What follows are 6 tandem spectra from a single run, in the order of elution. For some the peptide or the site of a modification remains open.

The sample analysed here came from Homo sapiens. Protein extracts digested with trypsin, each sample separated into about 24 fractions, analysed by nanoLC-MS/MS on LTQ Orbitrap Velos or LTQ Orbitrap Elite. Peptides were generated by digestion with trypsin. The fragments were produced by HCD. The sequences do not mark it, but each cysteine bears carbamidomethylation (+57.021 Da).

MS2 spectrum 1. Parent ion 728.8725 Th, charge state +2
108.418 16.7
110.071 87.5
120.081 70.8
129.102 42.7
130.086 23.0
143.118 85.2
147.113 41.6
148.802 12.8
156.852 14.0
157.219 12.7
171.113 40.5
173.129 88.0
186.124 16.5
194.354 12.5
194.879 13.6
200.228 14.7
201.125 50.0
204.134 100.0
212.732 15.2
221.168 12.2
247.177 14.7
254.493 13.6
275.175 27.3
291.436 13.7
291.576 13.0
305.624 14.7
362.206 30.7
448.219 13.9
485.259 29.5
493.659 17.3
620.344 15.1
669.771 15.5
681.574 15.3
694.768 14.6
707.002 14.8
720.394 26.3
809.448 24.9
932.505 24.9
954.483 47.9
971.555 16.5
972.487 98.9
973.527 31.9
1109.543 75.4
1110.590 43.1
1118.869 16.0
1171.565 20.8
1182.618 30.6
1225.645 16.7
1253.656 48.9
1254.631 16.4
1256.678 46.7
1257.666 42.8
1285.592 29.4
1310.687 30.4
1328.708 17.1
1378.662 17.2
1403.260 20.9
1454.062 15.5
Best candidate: SLFHYRQYSAGK (prob. 0.99)
Chemical formula: C67H97N19O18; Cleavages seen: 7 of 11; Source protein: Carbamoyl-phosphate synthase [ammonia], mitochondrial (CPS1, P31327); Protein positions: 1487-1498; Precursor neutral mass: 1455.730 Da
Identified fragments:
108.418 16.7 (?)
110.071 87.5 (imm(H))
120.081 70.8 (imm(F))
129.102 42.7 (y1-H2O)
130.086 23.0 (y1-NH3)
143.118 85.2 (?)
147.113 41.6 (y1)
148.802 12.8 (?)
156.852 14.0 (?)
157.219 12.7 (?)
171.113 40.5 (?)
173.129 88.0 (a2)
186.124 16.5 (y2-H2O)
194.354 12.5 (?)
194.879 13.6 (?)
200.228 14.7 (?)
201.125 50.0 (b2)
204.134 100.0 (y2)
212.732 15.2 (?)
221.168 12.2 (?)
247.177 14.7 (?)
254.493 13.6 (?)
275.175 27.3 (y3)
291.436 13.7 (?)
291.576 13.0 (?)
305.624 14.7 (?)
362.206 30.7 (y4)
448.219 13.9 (?)
485.259 29.5 (b4)
493.659 17.3 (?)
620.344 15.1 (?)
669.771 15.5 (?)
681.574 15.3 (?)
694.768 14.6 (?)
707.002 14.8 (?)
720.394 26.3 (?)
809.448 24.9 (?)
932.505 24.9 (?)
954.483 47.9 (y8-H2O)
971.555 16.5 (?)
972.487 98.9 (y8)
973.527 31.9 (?)
1109.543 75.4 (y9)
1110.590 43.1 (?)
1118.869 16.0 (?)
1171.565 20.8 (?)
1182.618 30.6 (?)
1225.645 16.7 (?)
1253.656 48.9 (?)
1254.631 16.4 (?)
1256.678 46.7 (?)
1257.666 42.8 (?)
1285.592 29.4 (?)
1310.687 30.4 (?)
1328.708 17.1 (?)
1378.662 17.2 (?)
1403.260 20.9 (?)
1454.062 15.5 (?)

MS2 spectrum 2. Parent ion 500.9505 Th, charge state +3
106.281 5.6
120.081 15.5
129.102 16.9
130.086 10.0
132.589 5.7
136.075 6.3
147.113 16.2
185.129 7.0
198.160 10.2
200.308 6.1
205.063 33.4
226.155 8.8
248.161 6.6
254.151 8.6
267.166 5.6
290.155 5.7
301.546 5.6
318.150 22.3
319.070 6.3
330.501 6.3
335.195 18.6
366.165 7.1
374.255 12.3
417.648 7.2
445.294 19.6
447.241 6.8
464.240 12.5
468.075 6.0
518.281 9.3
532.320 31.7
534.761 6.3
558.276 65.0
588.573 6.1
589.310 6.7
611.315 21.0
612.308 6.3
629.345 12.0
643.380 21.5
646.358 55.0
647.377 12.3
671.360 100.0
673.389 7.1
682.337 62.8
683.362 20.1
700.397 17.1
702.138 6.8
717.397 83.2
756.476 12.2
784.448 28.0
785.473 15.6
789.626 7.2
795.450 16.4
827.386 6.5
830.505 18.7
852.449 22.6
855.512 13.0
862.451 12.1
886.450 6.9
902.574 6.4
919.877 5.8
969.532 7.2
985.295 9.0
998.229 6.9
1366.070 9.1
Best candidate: RWSQLLANSAARK (prob. 0.99)
Chemical formula: C65H109N23O18; Cleavages seen: 8 of 12; Source protein: Spectrin alpha chain, non-erythrocytic 1 (SPTAN1, Q13813); Protein positions: 2064-2076; Precursor neutral mass: 1499.830 Da
Identified fragments:
106.281 5.6 (?)
120.081 15.5 (?)
129.102 16.9 (y1-H2O)
130.086 10.0 (y1-NH3)
132.589 5.7 (?)
136.075 6.3 (?)
147.113 16.2 (y1)
185.129 7.0 (int(LA))
198.160 10.2 (?)
200.308 6.1 (?)
205.063 33.4 (?)
226.155 8.8 (?)
248.161 6.6 (?)
254.151 8.6 (?)
267.166 5.6 (?)
290.155 5.7 (?)
301.546 5.6 (?)
318.150 22.3 (?)
319.070 6.3 (?)
330.501 6.3 (?)
335.195 18.6 (?)
366.165 7.1 (?)
374.255 12.3 (y3)
417.648 7.2 (?)
445.294 19.6 (y4)
447.241 6.8 (?)
464.240 12.5 (?)
468.075 6.0 (?)
518.281 9.3 (?)
532.320 31.7 (y5)
534.761 6.3 (?)
558.276 65.0 (b4)
588.573 6.1 (?)
589.310 6.7 (?)
611.315 21.0 (?)
612.308 6.3 (?)
629.345 12.0 (y6-NH3)
643.380 21.5 (?)
646.358 55.0 (y6)
647.377 12.3 (?)
671.360 100.0 (b5)
673.389 7.1 (?)
682.337 62.8 (?)
683.362 20.1 (?)
700.397 17.1 (?)
702.138 6.8 (?)
717.397 83.2 (y7)
756.476 12.2 (?)
784.448 28.0 (b6)
785.473 15.6 (?)
789.626 7.2 (?)
795.450 16.4 (?)
827.386 6.5 (?)
830.505 18.7 (?)
852.449 22.6 (?)
855.512 13.0 (?)
862.451 12.1 (?)
886.450 6.9 (?)
902.574 6.4 (?)
919.877 5.8 (?)
969.532 7.2 (b8)
985.295 9.0 (?)
998.229 6.9 (?)
1366.070 9.1 (?)

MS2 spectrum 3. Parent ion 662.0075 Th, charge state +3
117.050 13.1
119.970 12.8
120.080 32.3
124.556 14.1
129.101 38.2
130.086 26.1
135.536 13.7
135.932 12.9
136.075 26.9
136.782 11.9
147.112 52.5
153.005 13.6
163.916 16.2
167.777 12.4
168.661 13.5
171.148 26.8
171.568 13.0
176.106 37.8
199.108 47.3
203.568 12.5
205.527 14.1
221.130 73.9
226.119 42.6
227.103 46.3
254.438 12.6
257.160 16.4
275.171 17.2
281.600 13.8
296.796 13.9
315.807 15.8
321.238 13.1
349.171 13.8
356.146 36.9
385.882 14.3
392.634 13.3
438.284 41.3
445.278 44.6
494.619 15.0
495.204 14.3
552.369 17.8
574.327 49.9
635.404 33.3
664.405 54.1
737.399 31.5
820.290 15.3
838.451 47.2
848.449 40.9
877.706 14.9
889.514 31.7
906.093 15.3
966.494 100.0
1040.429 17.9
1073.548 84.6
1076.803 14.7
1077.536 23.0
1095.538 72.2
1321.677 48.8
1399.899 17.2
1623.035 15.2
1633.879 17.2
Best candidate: APRLPQPEEGATYEGIQK (prob. 0.60) or APRIPQPEEGATYEGIQK (prob. 0.30)
I/L variants: identical fragment masses.
Precursor neutral mass: 1983.001 Da
Identified fragments for the leading candidate:
117.050 13.1 (?)
119.970 12.8 (?)
120.080 32.3 (?)
124.556 14.1 (?)
129.101 38.2 (y1-H2O)
130.086 26.1 (y1-NH3)
135.536 13.7 (?)
135.932 12.9 (?)
136.075 26.9 (imm(Y))
136.782 11.9 (?)
147.112 52.5 (y1)
153.005 13.6 (?)
163.916 16.2 (?)
167.777 12.4 (?)
168.661 13.5 (?)
171.148 26.8 (?)
171.568 13.0 (?)
176.106 37.8 (?)
199.108 47.3 (?)
203.568 12.5 (?)
205.527 14.1 (?)
221.130 73.9 (?)
226.119 42.6 (?)
227.103 46.3 (?)
254.438 12.6 (?)
257.160 16.4 (y2-H2O)
275.171 17.2 (y2)
281.600 13.8 (?)
296.796 13.9 (?)
315.807 15.8 (?)
321.238 13.1 (?)
349.171 13.8 (?)
356.146 36.9 (int(PEE))
385.882 14.3 (?)
392.634 13.3 (?)
438.284 41.3 (b4)
445.278 44.6 (y4)
494.619 15.0 (?)
495.204 14.3 (?)
552.369 17.8 (?)
574.327 49.9 (y5)
635.404 33.3 (?)
664.405 54.1 (?)
737.399 31.5 (?)
820.290 15.3 (?)
838.451 47.2 (?)
848.449 40.9 (?)
877.706 14.9 (?)
889.514 31.7 (?)
906.093 15.3 (?)
966.494 100.0 (y9)
1040.429 17.9 (?)
1073.548 84.6 (?)
1076.803 14.7 (?)
1077.536 23.0 (y10-H2O)
1095.538 72.2 (y10)
1321.677 48.8 (?)
1399.899 17.2 (?)
1623.035 15.2 (?)
1633.879 17.2 (?)

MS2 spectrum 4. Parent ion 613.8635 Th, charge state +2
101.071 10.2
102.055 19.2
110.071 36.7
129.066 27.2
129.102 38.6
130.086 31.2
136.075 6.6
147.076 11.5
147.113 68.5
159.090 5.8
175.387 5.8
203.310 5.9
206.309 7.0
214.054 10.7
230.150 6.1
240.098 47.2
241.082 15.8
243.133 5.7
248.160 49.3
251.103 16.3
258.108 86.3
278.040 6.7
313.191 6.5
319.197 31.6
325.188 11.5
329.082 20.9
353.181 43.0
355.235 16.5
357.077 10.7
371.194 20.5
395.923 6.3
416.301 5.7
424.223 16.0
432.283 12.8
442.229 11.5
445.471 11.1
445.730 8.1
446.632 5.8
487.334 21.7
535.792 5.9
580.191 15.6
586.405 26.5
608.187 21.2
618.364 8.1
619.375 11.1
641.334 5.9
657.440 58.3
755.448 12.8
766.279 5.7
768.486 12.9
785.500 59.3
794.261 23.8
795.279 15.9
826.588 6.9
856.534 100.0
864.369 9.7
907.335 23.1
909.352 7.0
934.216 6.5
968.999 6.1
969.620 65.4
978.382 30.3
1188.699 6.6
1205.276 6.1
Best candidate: EQLAQAVARIK (prob. 0.99)
Chemical formula: C53H95N17O16; Cleavages seen: 8 of 10; Source protein: Vigilin (HDLBP, Q00341); Protein positions: 275-285; Precursor neutral mass: 1225.712 Da
Identified fragments:
101.071 10.2 (imm(Q))
102.055 19.2 (a1)
110.071 36.7 (?)
129.066 27.2 (?)
129.102 38.6 (y1-H2O)
130.086 31.2 (y1-NH3)
136.075 6.6 (?)
147.076 11.5 (?)
147.113 68.5 (y1)
159.090 5.8 (?)
175.387 5.8 (?)
203.310 5.9 (?)
206.309 7.0 (?)
214.054 10.7 (?)
230.150 6.1 (?)
240.098 47.2 (b2-H2O)
241.082 15.8 (b2-NH3)
243.133 5.7 (?)
248.160 49.3 (?)
251.103 16.3 (?)
258.108 86.3 (b2)
278.040 6.7 (?)
313.191 6.5 (?)
319.197 31.6 (?)
325.188 11.5 (?)
329.082 20.9 (?)
353.181 43.0 (b3-H2O)
355.235 16.5 (?)
357.077 10.7 (?)
371.194 20.5 (b3)
395.923 6.3 (?)
416.301 5.7 (y3)
424.223 16.0 (b4-H2O)
432.283 12.8 (?)
442.229 11.5 (b4)
445.471 11.1 (?)
445.730 8.1 (?)
446.632 5.8 (?)
487.334 21.7 (y4)
535.792 5.9 (?)
580.191 15.6 (?)
586.405 26.5 (y5)
608.187 21.2 (?)
618.364 8.1 (?)
619.375 11.1 (?)
641.334 5.9 (?)
657.440 58.3 (y6)
755.448 12.8 (?)
766.279 5.7 (?)
768.486 12.9 (?)
785.500 59.3 (y7)
794.261 23.8 (?)
795.279 15.9 (?)
826.588 6.9 (?)
856.534 100.0 (y8)
864.369 9.7 (?)
907.335 23.1 (?)
909.352 7.0 (?)
934.216 6.5 (?)
968.999 6.1 (?)
969.620 65.4 (y9)
978.382 30.3 (?)
1188.699 6.6 (?)
1205.276 6.1 (?)

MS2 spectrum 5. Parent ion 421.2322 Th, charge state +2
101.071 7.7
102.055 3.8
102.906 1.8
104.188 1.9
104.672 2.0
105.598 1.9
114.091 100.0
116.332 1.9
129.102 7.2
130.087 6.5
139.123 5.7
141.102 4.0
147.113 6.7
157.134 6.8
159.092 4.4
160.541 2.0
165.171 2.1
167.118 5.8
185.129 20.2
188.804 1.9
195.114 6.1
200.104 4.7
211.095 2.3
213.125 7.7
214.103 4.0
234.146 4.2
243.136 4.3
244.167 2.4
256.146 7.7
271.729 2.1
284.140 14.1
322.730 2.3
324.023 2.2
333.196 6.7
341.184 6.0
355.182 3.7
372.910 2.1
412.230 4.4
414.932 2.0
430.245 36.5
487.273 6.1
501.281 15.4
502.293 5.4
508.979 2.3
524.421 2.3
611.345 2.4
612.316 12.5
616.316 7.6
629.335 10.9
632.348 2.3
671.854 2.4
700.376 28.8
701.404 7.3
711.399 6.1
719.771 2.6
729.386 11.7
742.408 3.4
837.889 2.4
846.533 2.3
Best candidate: [+42.0106]-VAQAPWK (prob. 0.99)
Chemical formula: C40H60N10O10; Cleavages seen: 6 of 6; Source protein: Carbamoyl-phosphate synthase [ammonia], mitochondrial (CPS1, P31327); Protein positions: 1101-1107; Precursor neutral mass: 840.450 Da
Identified fragments:
101.071 7.7 (imm(Q))
102.055 3.8 (?)
102.906 1.8 (?)
104.188 1.9 (?)
104.672 2.0 (?)
105.598 1.9 (?)
114.091 100.0 (a1)
116.332 1.9 (?)
129.102 7.2 (y1-H2O)
130.087 6.5 (y1-NH3)
139.123 5.7 (?)
141.102 4.0 (?)
147.113 6.7 (y1)
157.134 6.8 (?)
159.092 4.4 (imm(W))
160.541 2.0 (?)
165.171 2.1 (?)
167.118 5.8 (?)
185.129 20.2 (a2)
188.804 1.9 (?)
195.114 6.1 (b2-H2O)
200.104 4.7 (int(AQ))
211.095 2.3 (?)
213.125 7.7 (b2)
214.103 4.0 (?)
234.146 4.2 (?)
243.136 4.3 (?)
244.167 2.4 (?)
256.146 7.7 (int(PW-CO))
271.729 2.1 (?)
284.140 14.1 (int(PW))
322.730 2.3 (?)
324.023 2.2 (?)
333.196 6.7 (y2)
341.184 6.0 (b3)
355.182 3.7 (?)
372.910 2.1 (?)
412.230 4.4 (p-H2O(2+))
414.932 2.0 (?)
430.245 36.5 (y3)
487.273 6.1 (?)
501.281 15.4 (y4)
502.293 5.4 (?)
508.979 2.3 (?)
524.421 2.3 (?)
611.345 2.4 (?)
612.316 12.5 (y5-NH3)
616.316 7.6 (?)
629.335 10.9 (y5)
632.348 2.3 (?)
671.854 2.4 (?)
700.376 28.8 (y6)
701.404 7.3 (?)
711.399 6.1 (?)
719.771 2.6 (?)
729.386 11.7 (?)
742.408 3.4 (?)
837.889 2.4 (?)
846.533 2.3 (?)

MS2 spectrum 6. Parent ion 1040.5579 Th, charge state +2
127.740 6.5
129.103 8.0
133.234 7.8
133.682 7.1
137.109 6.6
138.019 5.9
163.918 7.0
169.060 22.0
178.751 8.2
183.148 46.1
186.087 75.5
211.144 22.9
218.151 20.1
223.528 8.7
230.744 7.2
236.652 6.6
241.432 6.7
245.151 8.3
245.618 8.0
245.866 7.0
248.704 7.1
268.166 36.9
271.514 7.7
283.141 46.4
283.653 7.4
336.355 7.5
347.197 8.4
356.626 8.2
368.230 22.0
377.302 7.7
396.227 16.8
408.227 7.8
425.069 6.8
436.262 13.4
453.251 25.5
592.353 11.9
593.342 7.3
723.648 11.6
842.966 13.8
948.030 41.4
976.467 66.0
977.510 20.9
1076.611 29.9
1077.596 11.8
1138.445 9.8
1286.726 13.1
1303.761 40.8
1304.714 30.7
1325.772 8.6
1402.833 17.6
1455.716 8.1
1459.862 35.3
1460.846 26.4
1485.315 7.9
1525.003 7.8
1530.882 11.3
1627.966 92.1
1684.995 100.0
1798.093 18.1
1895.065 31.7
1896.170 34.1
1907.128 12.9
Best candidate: GQPLGPAGVQVSLRNTGTEAK (prob. 0.90)
Chemical formula: C88H150N28O30; Cleavages seen: 6 of 20; Precursor neutral mass: 2079.101 Da
Identified fragments:
127.740 6.5 (?)
129.103 8.0 (y1-H2O)
133.234 7.8 (?)
133.682 7.1 (?)
137.109 6.6 (?)
138.019 5.9 (?)
163.918 7.0 (?)
169.060 22.0 (b2-NH3)
178.751 8.2 (?)
183.148 46.1 (?)
186.087 75.5 (b2)
211.144 22.9 (?)
218.151 20.1 (y2)
223.528 8.7 (?)
230.744 7.2 (?)
236.652 6.6 (?)
241.432 6.7 (?)
245.151 8.3 (?)
245.618 8.0 (?)
245.866 7.0 (?)
248.704 7.1 (?)
268.166 36.9 (int(PLG))
271.514 7.7 (?)
283.141 46.4 (b3)
283.653 7.4 (?)
336.355 7.5 (?)
347.197 8.4 (y3)
356.626 8.2 (?)
368.230 22.0 (a4)
377.302 7.7 (?)
396.227 16.8 (b4)
408.227 7.8 (?)
425.069 6.8 (?)
436.262 13.4 (int(PLGPA))
453.251 25.5 (b5)
592.353 11.9 (?)
593.342 7.3 (?)
723.648 11.6 (?)
842.966 13.8 (y17(2+))
948.030 41.4 (y19(2+))
976.467 66.0 (?)
977.510 20.9 (?)
1076.611 29.9 (?)
1077.596 11.8 (?)
1138.445 9.8 (?)
1286.726 13.1 (?)
1303.761 40.8 (?)
1304.714 30.7 (?)
1325.772 8.6 (?)
1402.833 17.6 (?)
1455.716 8.1 (?)
1459.862 35.3 (?)
1460.846 26.4 (?)
1485.315 7.9 (?)
1525.003 7.8 (?)
1530.882 11.3 (?)
1627.966 92.1 (?)
1684.995 100.0 (?)
1798.093 18.1 (?)
1895.065 31.7 (y19)
1896.170 34.1 (?)
1907.128 12.9 (?)